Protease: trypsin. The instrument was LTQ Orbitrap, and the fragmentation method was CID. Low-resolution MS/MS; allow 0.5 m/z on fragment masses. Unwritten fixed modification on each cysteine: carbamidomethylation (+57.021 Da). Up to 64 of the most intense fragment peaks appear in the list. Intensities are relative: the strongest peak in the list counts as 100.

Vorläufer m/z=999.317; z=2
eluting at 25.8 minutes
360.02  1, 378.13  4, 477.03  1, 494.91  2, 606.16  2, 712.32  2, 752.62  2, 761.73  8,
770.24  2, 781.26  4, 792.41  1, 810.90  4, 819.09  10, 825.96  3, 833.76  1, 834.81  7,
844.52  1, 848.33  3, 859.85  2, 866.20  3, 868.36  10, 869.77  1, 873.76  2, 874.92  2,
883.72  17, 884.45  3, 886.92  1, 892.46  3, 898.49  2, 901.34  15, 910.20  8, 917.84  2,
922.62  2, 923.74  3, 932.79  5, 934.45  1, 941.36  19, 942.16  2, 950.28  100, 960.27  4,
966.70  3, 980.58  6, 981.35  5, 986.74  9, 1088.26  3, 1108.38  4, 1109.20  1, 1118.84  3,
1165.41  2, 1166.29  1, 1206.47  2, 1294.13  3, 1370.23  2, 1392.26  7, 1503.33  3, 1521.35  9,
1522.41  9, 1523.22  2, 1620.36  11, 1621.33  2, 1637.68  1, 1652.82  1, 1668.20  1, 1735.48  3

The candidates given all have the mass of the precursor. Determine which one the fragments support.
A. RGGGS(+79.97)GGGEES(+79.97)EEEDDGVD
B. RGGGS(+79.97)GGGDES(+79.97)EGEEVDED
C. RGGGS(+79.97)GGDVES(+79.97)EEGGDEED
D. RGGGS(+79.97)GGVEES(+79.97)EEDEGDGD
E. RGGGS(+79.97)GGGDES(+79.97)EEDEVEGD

Option B.

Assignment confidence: secure, 99%
Peak identities:
  950.28 precursor-H3PO4^2+
  883.72 b18-H3PO4^2+
  1620.36 b16
  868.36 b17^2+
  819.09 b17-H3PO4^2+
  1521.35 b15
  910.20 b10
  1392.26 b14
  932.79 b18^2+
  781.26 b9
  1108.38 b12-H3PO4
  378.13 y3
  1088.26 y9
  1294.13 b14-H3PO4
  1735.48 b17
  494.91 b5
  1621.33 b16 isotope
  1165.41 b13-H3PO4
  606.16 y5
  1109.20 b12-H3PO4 isotope
  1166.29 b13-H3PO4 isotope